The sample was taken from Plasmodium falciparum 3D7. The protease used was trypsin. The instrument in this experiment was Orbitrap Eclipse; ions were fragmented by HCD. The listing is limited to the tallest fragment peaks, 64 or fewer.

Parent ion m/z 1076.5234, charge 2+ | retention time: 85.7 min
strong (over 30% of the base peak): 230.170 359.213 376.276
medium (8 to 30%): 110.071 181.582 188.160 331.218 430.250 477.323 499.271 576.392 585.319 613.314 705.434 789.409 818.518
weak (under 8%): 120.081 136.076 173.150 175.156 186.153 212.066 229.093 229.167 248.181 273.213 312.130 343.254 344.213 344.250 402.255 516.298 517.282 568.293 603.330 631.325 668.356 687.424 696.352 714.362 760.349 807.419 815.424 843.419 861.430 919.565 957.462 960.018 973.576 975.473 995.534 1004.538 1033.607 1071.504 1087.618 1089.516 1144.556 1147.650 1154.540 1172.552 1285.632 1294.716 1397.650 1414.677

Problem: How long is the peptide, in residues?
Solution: Residues: 14.

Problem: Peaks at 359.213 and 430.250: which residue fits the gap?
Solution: Gap of 71.037 observed, consistent with residue mass 71.037 for alanine (A).

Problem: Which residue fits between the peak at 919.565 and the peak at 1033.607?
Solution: The residue matching the gap of 114.042 is asparagine (N), residue mass 114.043.

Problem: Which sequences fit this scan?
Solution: (tmt)-EAS(ph)NM(ox)FNNTLEVTK(tmt)
Conf.: 99%

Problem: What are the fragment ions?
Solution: imm(F) at 120.081, internal NN at 229.093, intact tag at 230.170, a1 at 331.218, b1 at 359.213, y1 at 376.276, a2 at 402.255, b2 at 430.250, y2 at 477.323, b3-H3PO4 at 499.271, y3 at 576.392, b4-H3PO4 at 613.314, y4-H2O at 687.424, y4 at 705.434, b5-H3PO4 at 760.349, y5 at 818.518, y6 at 919.565, y7 at 1033.607, y8 at 1147.650, y9 at 1294.716